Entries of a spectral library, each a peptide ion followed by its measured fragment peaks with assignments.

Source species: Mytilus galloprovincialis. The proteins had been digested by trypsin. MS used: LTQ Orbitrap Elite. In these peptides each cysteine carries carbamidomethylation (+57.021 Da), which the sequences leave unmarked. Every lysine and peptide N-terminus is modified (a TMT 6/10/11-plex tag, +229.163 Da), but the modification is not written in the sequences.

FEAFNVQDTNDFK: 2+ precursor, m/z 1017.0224
• (102.90 6)
• (105.90 8)
• (115.28 6)
• (120.08 9) F immonium
• (148.60 7)
• (156.28 7)
• (156.38 9)
• (168.91 7)
• (179.66 6)
• (183.48 8)
• (188.16 9)
• (201.11 7)
• (218.55 7)
• (219.84 8)
• (230.17 56) tag ion
• (234.50 7)
• (251.25 100)
• (255.26 76)
• (257.26 73)
• (261.27 72)
• (285.46 7)
• (298.55 8)
• (298.62 10)
• (316.34 7)
• (329.05 9)
• (344.10 11)
• (349.24 13) a1
• (377.24 15) b1
• (475.59 9)
• (492.49 9)
• (506.28 29) b2
• (523.35 19) y2
• (549.33 11) a3
• (561.63 9)
• (577.32 13) b3
• (588.31 9)
• (628.29 9)
• (696.39 18) a4
• (724.39 24) b4
• (739.67 10)
• (750.68 10)
• (805.62 10)
• (810.43 11) a5
• (827.38 10)
• (838.43 30) b5
• (839.42 19)
• (855.50 11)
• (937.50 14) b6
• (968.49 18) y6
• (1079.52 12) y7-NH3
• (1423.18 13)
• (1490.75 12)
• (1520.17 12)
• (1717.18 14)
• (1719.17 18)
• (1762.96 15)
• (1867.60 15)
• (1906.42 21)
• (1947.86 16)
Conf.: confident, 99%